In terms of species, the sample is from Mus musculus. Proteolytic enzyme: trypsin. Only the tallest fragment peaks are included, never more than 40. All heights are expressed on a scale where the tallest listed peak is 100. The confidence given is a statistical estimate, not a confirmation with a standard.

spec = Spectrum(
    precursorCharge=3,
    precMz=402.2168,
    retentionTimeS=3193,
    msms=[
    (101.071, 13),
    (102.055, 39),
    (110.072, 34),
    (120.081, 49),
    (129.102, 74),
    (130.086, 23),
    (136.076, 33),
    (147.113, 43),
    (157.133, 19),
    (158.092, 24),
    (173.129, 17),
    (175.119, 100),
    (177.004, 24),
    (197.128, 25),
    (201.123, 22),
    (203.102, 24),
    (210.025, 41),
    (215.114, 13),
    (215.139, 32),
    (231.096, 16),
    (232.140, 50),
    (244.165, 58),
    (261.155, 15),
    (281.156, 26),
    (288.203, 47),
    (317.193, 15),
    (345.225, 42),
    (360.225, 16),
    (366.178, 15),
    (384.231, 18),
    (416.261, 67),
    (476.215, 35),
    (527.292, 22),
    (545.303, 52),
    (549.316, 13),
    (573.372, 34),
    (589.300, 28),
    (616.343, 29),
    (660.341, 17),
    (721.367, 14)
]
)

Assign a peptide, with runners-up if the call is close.
KAM[+15.9949]EIAEALGR (99%)

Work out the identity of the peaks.
102.055: E immonium | 158.092: y(1)-NH3 | 175.119: y(1) | 215.114: y(2)-NH3 | 232.140: y(2) | 345.225: y(3) | 416.261: y(4) | 476.215: b(4) | 527.292: y(5)-H2O | 545.303: y(5) | 589.300: b(5) | 616.343: y(6) | 660.341: b(6)

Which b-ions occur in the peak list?
b4, b5 and b6.

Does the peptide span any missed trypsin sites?
The sequence shows 1: after K1.

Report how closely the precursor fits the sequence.
Theoretical m/z = 402.2167, thus error = +0.3 ppm.

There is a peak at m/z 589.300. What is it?
At m/z 589.300: b(5), corresponding to the first 5 residues (KAMEI), charge 1+.